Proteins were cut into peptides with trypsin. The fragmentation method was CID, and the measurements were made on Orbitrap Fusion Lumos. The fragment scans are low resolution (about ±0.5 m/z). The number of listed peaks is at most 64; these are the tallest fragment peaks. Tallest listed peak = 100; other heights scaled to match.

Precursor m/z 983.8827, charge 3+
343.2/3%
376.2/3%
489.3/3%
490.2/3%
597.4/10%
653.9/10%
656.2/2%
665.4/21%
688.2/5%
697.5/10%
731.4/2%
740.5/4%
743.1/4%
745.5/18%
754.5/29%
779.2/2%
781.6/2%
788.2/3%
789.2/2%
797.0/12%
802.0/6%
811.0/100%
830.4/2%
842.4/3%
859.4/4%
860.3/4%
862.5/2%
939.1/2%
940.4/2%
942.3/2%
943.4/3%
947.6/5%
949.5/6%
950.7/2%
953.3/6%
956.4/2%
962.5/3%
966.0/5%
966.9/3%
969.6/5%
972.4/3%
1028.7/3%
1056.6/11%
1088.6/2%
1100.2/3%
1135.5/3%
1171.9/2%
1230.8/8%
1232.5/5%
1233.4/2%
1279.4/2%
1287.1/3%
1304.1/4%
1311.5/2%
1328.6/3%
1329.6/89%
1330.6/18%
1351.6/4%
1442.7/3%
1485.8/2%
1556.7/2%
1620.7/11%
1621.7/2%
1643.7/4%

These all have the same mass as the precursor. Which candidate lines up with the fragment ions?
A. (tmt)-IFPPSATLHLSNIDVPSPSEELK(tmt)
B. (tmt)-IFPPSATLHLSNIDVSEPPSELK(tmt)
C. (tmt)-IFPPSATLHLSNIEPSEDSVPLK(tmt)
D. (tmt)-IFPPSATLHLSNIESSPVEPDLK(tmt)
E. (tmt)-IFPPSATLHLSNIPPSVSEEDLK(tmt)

(tmt)-IFPPSATLHLSNIPPSVSEEDLK(tmt), choice E. Ion matches (b and y): 23 for A, 24 for B, 22 for C, 24 for D and 27 for E.

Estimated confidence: 99%
Peak assignments:
b1 343.2
y1 376.2
y2 489.3
b2 490.2
b9²⁺ 597.4
b10²⁺ 653.9
y10²⁺ 665.4
b11²⁺ 697.5
b12-H2O²⁺ 745.5
b12²⁺ 754.5
b13²⁺ 811.0
b6 842.4
b14²⁺ 859.4
y5 862.5
b7 943.4
y15²⁺ 947.6
y6 949.5
y6 M+1 950.7
b8 1056.6
y8 1135.5
y21²⁺ 1230.8
y9 1232.5
y9 M+1 1233.4
y22²⁺ 1304.1
y10-H2O 1311.5
y10 1329.6
y10 M+1 1330.6
y11 1442.7
y12 1556.7
b13 1620.7
b13 M+1 1621.7
y13 1643.7